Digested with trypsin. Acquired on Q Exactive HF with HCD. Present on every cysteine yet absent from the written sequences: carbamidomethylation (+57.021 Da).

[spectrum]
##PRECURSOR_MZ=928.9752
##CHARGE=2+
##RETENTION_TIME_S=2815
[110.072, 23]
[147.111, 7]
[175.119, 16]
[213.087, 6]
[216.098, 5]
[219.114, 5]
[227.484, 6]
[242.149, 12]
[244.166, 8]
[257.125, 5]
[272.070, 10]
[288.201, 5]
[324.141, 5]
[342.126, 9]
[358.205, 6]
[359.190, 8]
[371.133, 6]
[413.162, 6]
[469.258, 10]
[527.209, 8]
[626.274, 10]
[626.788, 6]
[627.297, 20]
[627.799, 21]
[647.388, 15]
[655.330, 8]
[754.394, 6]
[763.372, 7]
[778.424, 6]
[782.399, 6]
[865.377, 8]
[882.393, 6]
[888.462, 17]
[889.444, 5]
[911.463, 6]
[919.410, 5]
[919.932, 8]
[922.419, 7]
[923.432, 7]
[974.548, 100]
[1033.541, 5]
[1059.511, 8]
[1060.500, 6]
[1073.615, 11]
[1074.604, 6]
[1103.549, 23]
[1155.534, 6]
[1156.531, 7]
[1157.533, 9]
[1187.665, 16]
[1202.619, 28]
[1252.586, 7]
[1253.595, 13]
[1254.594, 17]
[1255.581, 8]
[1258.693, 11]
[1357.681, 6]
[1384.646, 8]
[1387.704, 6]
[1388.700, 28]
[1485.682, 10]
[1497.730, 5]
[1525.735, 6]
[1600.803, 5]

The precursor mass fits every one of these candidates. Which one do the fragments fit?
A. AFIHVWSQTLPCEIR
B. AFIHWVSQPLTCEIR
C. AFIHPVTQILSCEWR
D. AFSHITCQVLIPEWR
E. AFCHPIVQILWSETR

Answer: B (AFIHWVSQPLTCEIR). Matched b and y ion counts: 10 for A, 12 for B, 6 for C, 2 for D and 2 for E.

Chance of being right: 0.99
Peaks accounted for: y1 = 175.119, y2 = 288.201, y7 = 888.462, y9 = 1103.549, y10 = 1202.619, y11 = 1388.700, y12 = 1525.735, y12^2 = 763.372, b2 = 219.114, b4 = 469.258, b5 = 655.330, b6 = 754.394, H immonium = 110.072